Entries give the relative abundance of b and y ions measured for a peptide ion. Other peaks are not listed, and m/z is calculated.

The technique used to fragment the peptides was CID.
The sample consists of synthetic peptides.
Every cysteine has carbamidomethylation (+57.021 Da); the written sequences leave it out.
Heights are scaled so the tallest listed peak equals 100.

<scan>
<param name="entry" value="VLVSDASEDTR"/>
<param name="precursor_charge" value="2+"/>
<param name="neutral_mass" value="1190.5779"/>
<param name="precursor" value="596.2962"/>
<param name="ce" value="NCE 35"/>
<mz_array>1092.5167 1017.4735 979.4327 916.4258 880.3643 801.3989 793.3323 678.3053 672.3563 607.2682 585.3243 546.7620 520.2361 514.2871 490.2200 399.2602 397.1698 391.1936 339.6563 312.2282 276.1666 213.1598 175.1190</mz_array>
<intensity_array>2 3 100 14 98 5 28 28 6 28 15 9 13 17 40 8 2 8 2 15 18 32 1</intensity_array>
<assignment>"y10" "b10" "y9" "b9" "y8" "b8" "y7" "y6" "b7" "y5" "b6" "y10 2+" "y4" "b5" "y9 2+" "b4" "y7 2+" "y3" "y6 2+" "b3" "y2" "b2" "y1"</assignment>
</scan>

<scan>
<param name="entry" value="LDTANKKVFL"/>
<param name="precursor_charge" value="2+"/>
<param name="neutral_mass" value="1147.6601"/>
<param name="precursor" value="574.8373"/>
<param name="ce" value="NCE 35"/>
<mz_array>1035.5834 1017.5728 920.5564 870.5043 819.5087 771.4359 748.4716 643.3409 634.4286 518.2953 515.2460 509.2900 506.3337 460.7818 435.7558 410.2580 401.2031 386.2216 374.7394 330.1660 279.1703 229.1183</mz_array>
<intensity_array>1 1 5 24 6 8 8 2 4 37 2 34 5 100 4 2 1 3 3 4 19 6</intensity_array>
<assignment>"y9" "b9" "y8" "b8" "y7" "b7" "y6" "b6" "y5" "y9 2+" "b5" "b9 2+" "y4" "y8 2+" "b8 2+" "y7 2+" "b4" "b7 2+" "y6 2+" "b3" "y2" "b2"</assignment>
</scan>

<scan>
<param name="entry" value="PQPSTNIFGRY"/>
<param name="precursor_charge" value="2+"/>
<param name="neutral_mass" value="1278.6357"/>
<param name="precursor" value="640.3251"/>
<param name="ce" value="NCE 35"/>
<mz_array>1054.5316 957.4789 885.4465 870.4468 769.3992 738.3781 655.3562 625.2940 591.7988 549.7881 542.2722 527.7695 511.2511 395.2037 226.1186</mz_array>
<intensity_array>100 1 1 2 2 2 2 4 4 6 7 19 1 3 25</intensity_array>
<assignment>"y9" "y8" "b8" "y7" "y6" "b7" "y5" "b6" "y10 2+" "b10 2+" "y4" "y9 2+" "b5" "y3" "b2"</assignment>
</scan>

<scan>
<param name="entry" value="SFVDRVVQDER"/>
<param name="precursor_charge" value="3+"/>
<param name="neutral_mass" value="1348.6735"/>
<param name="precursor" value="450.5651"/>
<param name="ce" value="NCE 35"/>
<mz_array>704.3726 646.3155 631.8280 558.2938 547.2471 523.7669 508.7596 419.1885 402.2242 352.6899 334.1761 304.1616 235.1077</mz_array>
<intensity_array>2 1 1 100 5 2 13 1 3 1 2 4 12</intensity_array>
<assignment>"b6" "y5" "y10 2+" "y9 2+" "y4" "b9 2+" "y8 2+" "y3" "b7 2+" "b6 2+" "b3" "y2" "b2"</assignment>
</scan>

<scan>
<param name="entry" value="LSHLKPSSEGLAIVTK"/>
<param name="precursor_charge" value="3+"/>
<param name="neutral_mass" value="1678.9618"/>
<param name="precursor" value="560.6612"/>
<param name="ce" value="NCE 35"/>
<mz_array>1101.6150 917.5302 830.4982 783.9461 767.4354 740.4301 716.9116 701.4556 671.9006 667.3774 644.4341 615.3586 610.8353 579.3613 575.3168 551.3112 531.3501 518.7747 490.2640 460.3130 451.2664 425.7427 347.2289 338.1823 248.1605</mz_array>
<intensity_array>33 13 13 27 13 100 20 87 53 40 20 47 40 13 20 27 60 20 53 20 27 7 13 33 13</intensity_array>
<assignment>"y11" "y9" "y8" "y15 2+" "b15 2+" "y14 2+" "b14 2+" "y7" "y13 2+" "b13 2+" "y6" "y12 2+" "b12 2+" "b5" "b11 2+" "y11 2+" "y5" "b10 2+" "b9 2+" "y4" "b4" "b8 2+" "y3" "b3" "y2"</assignment>
</scan>

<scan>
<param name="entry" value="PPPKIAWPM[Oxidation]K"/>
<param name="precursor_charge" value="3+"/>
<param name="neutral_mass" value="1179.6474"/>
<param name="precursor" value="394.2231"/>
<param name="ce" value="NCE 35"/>
<mz_array>790.4610 761.4014 648.3174 604.3817 577.2803 542.3046 533.3446 517.7783 493.7782 445.2519 444.2605 420.2605 381.2044 324.6623 302.6945 294.1482 289.1438 267.1759 196.1041 195.1128 147.1128</mz_array>
<intensity_array>3 3 11 1 16 100 10 4 49 3 3 15 19 3 5 3 18 7 1 4 3</intensity_array>
<assignment>"b7" "y6" "y5" "b6" "y4" "y9 2+" "b5" "b9 2+" "y8 2+" "y7 2+" "b8 2+" "b4" "y6 2+" "y5 2+" "b6 2+" "y2" "y4 2+" "b5 2+" "y3 2+" "b2" "y1"</assignment>
</scan>

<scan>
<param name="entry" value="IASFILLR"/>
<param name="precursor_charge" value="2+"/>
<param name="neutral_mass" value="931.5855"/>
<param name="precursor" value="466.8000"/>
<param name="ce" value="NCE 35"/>
<mz_array>819.5087 758.4811 748.4716 661.4396 645.3970 532.3130 514.3712 419.2289 401.2871 374.7394 288.2030 272.1605 185.1284 175.1190</mz_array>
<intensity_array>8 8 100 13 11 13 29 8 32 8 16 8 32 8</intensity_array>
<assignment>"y7" "b7" "y6" "y5" "b6" "b5" "y4" "b4" "y3" "y6 2+" "y2" "b3" "b2" "y1"</assignment>
</scan>

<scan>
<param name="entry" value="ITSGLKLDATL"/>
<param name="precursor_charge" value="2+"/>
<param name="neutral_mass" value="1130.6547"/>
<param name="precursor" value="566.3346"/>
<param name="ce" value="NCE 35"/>
<mz_array>1018.5779 1000.5673 917.5302 899.5197 830.4982 828.4825 773.4767 713.4556 660.3926 600.3715 532.2977 509.7926 500.7873 472.2766 459.2687 450.2635 419.2137 387.2420 359.1925 357.2314 330.7000 304.1867 233.1496 215.1390</mz_array>
<intensity_array>8 39 100 45 12 15 8 8 19 6 7 11 52 20 6 34 2 2 5 1 1 4 16 26</intensity_array>
<assignment>"y10" "b10" "y9" "b9" "y8" "b8" "y7" "b7" "y6" "b6" "y5" "y10 2+" "b10 2+" "b5" "y9 2+" "b9 2+" "y4" "y7 2+" "b4" "b7 2+" "y6 2+" "y3" "y2" "b2"</assignment>
</scan>

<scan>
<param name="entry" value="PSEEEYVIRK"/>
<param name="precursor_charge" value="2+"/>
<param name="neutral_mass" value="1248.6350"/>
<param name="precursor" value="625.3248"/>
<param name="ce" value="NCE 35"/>
<mz_array>1152.5895 1103.5367 1065.5575 947.4357 936.5149 834.3516 807.4723 735.2832 678.4297 576.7984 572.2198 552.2720 533.2824 515.3664 468.7611 443.1772 416.2980 404.2398 314.1347 303.2139 185.0921</mz_array>
<intensity_array>33 21 42 9 55 19 73 19 100 97 32 94 40 54 7 31 38 4 16 28 7</intensity_array>
<assignment>"y9" "b9" "y8" "b8" "y7" "b7" "y6" "b6" "y5" "y9 2+" "b5" "b9 2+" "y8 2+" "y4" "y7 2+" "b4" "y3" "y6 2+" "b3" "y2" "b2"</assignment>
</scan>

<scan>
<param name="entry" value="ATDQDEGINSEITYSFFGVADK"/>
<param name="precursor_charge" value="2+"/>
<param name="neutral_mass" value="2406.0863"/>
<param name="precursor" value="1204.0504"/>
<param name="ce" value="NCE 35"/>
<mz_array>1991.9232 1918.8341 1876.8964 1747.8538 1690.8323 1624.6973 1577.7482 1537.6653 1463.7053 1376.6732 1374.6019 1273.5543 1247.6306 1168.5319 1160.4702 1134.5466 1118.0081 1060.4945 1033.4989 1031.4276 996.4653 944.3956 870.4356 830.3527 783.4036 660.2471 636.3351 531.2045 489.2667</mz_array>
<intensity_array>6 11 6 33 11 6 100 17 50 22 6 22 39 11 39 100 17 11 44 11 11 17 78 22 17 11 17 6 11</intensity_array>
<assignment>"y18" "b17" "y17" "y16" "y15" "b15" "y14" "b14" "y13" "y12" "b13" "b12" "y11" "y21 2+" "b11" "y10" "y20 2+" "y19 2+" "y9" "b10" "y18 2+" "b9" "y8" "b8" "y7" "b6" "y6" "b5" "y5"</assignment>
</scan>

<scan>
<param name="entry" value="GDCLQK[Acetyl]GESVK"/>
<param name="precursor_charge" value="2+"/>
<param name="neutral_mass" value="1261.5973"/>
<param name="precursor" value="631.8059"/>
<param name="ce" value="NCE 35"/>
<mz_array>1116.4990 1090.5562 1017.4306 930.3986 817.4414 801.3560 744.3345 689.3828 603.2952 574.2290 545.7817 519.2773 465.7029 462.2558 446.1704 333.2133 246.1812</mz_array>
<intensity_array>32 2 9 69 77 11 57 80 4 25 77 100 2 18 19 67 6</intensity_array>
<assignment>"b10" "y9" "b9" "b8" "y7" "b7" "b6" "y6" "y10 2+" "b5" "y9 2+" "y5" "b8 2+" "y4" "b4" "y3" "y2"</assignment>
</scan>

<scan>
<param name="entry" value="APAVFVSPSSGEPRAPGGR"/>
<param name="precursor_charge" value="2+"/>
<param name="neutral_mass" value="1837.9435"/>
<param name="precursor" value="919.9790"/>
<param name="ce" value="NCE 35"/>
<mz_array>1664.8391 1500.7554 1453.7434 1382.7063 1353.6870 1254.6185 1167.5865 1129.5524 1070.5337 1000.5098 983.5017 943.4883 896.4697 884.4604 856.4564 839.4482 835.9341 832.9232 800.4155 769.4243 750.8813 710.4056 691.8568 677.3471 672.3715 627.8129 613.3528 585.3395 584.2969 486.2711 457.2518 386.2146 339.2027</mz_array>
<intensity_array>7 3 11 13 4 10 16 34 2 1 4 2 9 15 9 2 37 1 14 1 11 100 1 8 7 9 2 9 7 10 12 14 4</intensity_array>
<assignment>"b18" "y15" "b15" "b14" "y14" "y13" "y12" "b12" "y11" "b11" "y10" "b10" "y9" "y18 2+" "b9" "y8" "y17 2+" "b18 2+" "y16 2+" "b8" "y15 2+" "y7" "b14 2+" "y14 2+" "b7" "y13 2+" "y6" "b6" "y12 2+" "b5" "y5" "y4" "b4"</assignment>
</scan>